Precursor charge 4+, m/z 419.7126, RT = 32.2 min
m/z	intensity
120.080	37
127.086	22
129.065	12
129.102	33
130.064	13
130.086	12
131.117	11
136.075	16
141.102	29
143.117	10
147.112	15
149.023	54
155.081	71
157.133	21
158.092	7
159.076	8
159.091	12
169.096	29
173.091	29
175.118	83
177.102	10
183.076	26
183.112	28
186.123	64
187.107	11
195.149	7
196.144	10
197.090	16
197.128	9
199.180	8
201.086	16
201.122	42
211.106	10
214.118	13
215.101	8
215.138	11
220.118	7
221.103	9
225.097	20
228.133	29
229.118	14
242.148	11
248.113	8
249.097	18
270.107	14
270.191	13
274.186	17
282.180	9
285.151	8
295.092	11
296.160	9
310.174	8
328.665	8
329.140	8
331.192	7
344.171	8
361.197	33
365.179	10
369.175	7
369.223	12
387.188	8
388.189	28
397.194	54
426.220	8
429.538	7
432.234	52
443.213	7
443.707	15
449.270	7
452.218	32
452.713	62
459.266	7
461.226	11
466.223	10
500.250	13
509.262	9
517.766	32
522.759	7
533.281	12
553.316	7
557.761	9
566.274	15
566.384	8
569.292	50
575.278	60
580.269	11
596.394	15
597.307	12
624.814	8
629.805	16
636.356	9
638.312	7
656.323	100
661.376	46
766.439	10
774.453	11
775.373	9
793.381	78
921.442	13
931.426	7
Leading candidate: EALNVDLQHSHAWR
Estimated probability: 99%
Modifications: none | Monoisotopic mass: 1674.8227 Da | Protein match: Carboxypeptidase (PTTT1_LOCUS52759, A0A8J9SG90) | Residues: 290-303 | Species: Phaeodactylum tricornutum | Neutral mass: 1674.821 Da | Order not fixed by the main ion series: E1-A2, L3-N4
Fragment ions:
656.323: y5
175.118: y1
793.381: y6
186.123: internal-NV-CO
452.713: y7-NH3++
575.278: y9++
397.194: y6++
432.234: y3
569.292: y4
201.122: internal-DL-CO
361.197: y2
517.766: y8++
452.218: y7-H2O++
173.091: a2
228.133: internal-LN
388.189: y6-H2O++
183.076: b2-H2O
225.097: internal-HS
201.086: b2
566.274: y9-H2O++
229.118: internal-DL
921.442: y7
214.118: internal-NV
159.091: imm. W
187.107: internal-VD-CO
242.148: internal-LQ
461.226: y7++
775.373: y6-H2O
296.160: b3-H2O
624.814: y10++
328.665: y5++
344.171: y2-NH3
215.101: internal-VD
285.151: y4++
158.092: y1-NH3
638.312: y5-H2O

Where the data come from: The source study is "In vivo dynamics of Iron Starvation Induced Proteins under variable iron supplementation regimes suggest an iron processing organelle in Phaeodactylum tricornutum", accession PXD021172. Organism of origin: Phaeodactylum tricornutum. Experimental condition: material: cells. The proteins had been digested by trypsin. Source instrument: Q Exactive Plus.